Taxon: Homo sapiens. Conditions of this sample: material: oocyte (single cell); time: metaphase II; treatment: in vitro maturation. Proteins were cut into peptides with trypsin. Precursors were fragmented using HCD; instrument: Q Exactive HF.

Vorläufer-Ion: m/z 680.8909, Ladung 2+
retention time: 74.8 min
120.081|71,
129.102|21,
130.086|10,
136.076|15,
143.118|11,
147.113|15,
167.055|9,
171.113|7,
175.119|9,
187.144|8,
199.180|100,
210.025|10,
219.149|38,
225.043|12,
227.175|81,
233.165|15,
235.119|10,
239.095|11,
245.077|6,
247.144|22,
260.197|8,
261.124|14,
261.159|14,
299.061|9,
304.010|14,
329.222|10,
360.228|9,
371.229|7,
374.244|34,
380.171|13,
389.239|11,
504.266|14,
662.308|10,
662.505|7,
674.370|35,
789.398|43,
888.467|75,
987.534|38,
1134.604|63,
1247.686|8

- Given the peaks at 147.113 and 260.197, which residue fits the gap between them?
  The match is leucine or isoleucine (L/I): gap 113.084, residue mass 113.084.

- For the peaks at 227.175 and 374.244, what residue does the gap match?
  Observed difference: 147.069. Matching residue: phenylalanine (F). Residue mass: 147.068.

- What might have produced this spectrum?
  ILFVVDGLDELK
Assignment confidence: 99%
Other possibilities: n/a

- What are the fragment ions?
  m/z 120.08: imm F
m/z 129.10: y1-H2O+
m/z 130.09: y1-NH3+
m/z 143.12: internal-GL-CO
m/z 147.11: y1+
m/z 171.11: internal-GL
m/z 199.18: a2+
m/z 219.15: internal-FV-CO
m/z 227.18: b2+
m/z 233.17: internal-LF-CO
m/z 245.08: internal-DE
m/z 247.14: internal-FV
m/z 260.20: y2+
m/z 261.16: internal-LF
m/z 360.23: internal-LFV
m/z 371.23: y3-H2O+
m/z 374.24: b3+
m/z 389.24: y3+
m/z 504.27: y4+
m/z 674.37: y6+
m/z 789.40: y7+
m/z 888.47: y8+
m/z 987.53: y9+
m/z 1134.60: y10+
m/z 1247.69: y11+

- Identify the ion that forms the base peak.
  It is a2+ at m/z 199.180: the first 2 residues (IL), charge 1+, minus CO.

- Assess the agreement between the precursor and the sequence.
  The calculated m/z equals 680.8898; accordingly, the error equals +1.7 ppm.

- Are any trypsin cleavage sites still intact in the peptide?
  None were missed.